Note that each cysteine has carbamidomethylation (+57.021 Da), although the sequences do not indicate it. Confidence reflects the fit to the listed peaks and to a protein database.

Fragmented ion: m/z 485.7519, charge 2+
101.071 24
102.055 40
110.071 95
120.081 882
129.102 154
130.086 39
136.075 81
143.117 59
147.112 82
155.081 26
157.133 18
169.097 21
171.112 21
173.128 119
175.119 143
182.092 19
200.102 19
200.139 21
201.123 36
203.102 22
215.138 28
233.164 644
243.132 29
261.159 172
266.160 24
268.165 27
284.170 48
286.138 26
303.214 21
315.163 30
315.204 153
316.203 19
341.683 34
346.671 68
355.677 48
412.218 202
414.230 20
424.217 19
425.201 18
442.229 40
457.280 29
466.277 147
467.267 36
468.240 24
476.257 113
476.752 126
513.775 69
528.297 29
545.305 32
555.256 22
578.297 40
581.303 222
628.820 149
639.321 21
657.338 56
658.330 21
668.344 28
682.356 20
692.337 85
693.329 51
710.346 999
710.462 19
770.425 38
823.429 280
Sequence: FLEDYKR 99%
Molecular formula: C45H67N11O13; Precursor mass error: -2.8 ppm; Explained intensity: 67%; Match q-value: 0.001; Neutral mass: 969.489 Da
Matched peaks: imm(E) 102.055; imm(F) 120.081; imm(Y) 136.075; y1 175.119; int. LE-28 215.138; a2 233.164; int. LE 243.132; b2 261.159; y2 303.214; y5-18^2 346.671; y5^2 355.677; y6^2 412.218; y3 466.277; parent-18^2 476.752; y4 581.303; y5-18 692.337; y5 710.346; y6 823.429

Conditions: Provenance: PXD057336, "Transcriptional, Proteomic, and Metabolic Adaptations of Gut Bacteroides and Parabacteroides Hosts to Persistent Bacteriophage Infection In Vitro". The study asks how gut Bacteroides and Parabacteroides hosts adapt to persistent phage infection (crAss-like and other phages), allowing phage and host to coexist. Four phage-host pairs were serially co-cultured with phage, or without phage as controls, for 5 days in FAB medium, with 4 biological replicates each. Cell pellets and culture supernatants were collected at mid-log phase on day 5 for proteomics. Cleaved with trypsin. The instrument in this experiment was Orbitrap Exploris 480; ions were fragmented by HCD.